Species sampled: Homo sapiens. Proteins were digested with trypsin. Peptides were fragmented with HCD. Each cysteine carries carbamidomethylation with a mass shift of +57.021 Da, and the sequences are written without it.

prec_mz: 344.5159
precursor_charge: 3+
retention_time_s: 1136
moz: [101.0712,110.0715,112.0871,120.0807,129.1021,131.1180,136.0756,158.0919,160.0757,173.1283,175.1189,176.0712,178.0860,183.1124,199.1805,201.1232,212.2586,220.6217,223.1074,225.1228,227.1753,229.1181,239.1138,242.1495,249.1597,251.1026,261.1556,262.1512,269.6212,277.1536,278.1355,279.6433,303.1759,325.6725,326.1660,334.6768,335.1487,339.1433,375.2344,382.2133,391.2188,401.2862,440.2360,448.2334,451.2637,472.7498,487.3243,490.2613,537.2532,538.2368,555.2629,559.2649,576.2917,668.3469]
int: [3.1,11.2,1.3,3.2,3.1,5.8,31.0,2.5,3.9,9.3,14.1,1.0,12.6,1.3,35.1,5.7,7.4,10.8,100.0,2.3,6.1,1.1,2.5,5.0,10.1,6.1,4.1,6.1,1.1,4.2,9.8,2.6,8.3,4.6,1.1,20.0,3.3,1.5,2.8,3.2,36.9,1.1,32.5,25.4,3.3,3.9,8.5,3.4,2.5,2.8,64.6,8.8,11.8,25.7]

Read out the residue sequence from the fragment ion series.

A precursor at m/z 344.5159 with charge 3+ means a neutral mass of 1030.526 Da.

y series, reading in from the C-terminus, initial value water plus a proton (19.018):
y1 175.1189: +156.1011 = R
y2 303.1759: +128.0570 = Q
y3 440.2360: +137.0601 = H
y4 555.2629: +115.0269 = D
y5 668.3469: +113.0840 = L/I
Delta mass, final y ion to intact peptide (MH+): 363.19 = a gap, not read here

What the steps support is <363.19>LDHQR; they leave the rest open. Read L as L or I.

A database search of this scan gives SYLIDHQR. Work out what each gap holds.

Gap 363.19 -> SYL (363.179)
Calculated mass 1030.520 Da; observed 1030.526 Da.

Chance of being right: 99%
Labelled peaks: y1 = 175.1189, y2 = 303.1759, y3 = 440.2360, y3^2 = 220.6217, y4 = 555.2629, y4^2 = 278.1355, y5 = 668.3469, y5^2 = 334.6768, y6^2 = 391.2188, y7^2 = 472.7498, b2 = 251.1026, y1-NH3 = 158.0919, y4-H2O = 537.2532, y4-NH3 = 538.2368, y4-NH3^2 = 269.6212, y5-H2O^2 = 325.6725, y5-NH3^2 = 326.1660, y6-H2O^2 = 382.2133, a2 = 223.1074, int. LI-CO = 199.1805, int. ID-CO = 201.1232, int. LI = 227.1753, int. ID = 229.1181, int. YL-CO = 249.1597, int. YL = 277.1536, imm Q = 101.0712, imm H = 110.0715, imm R-NH3 = 112.0871, imm Y = 136.0756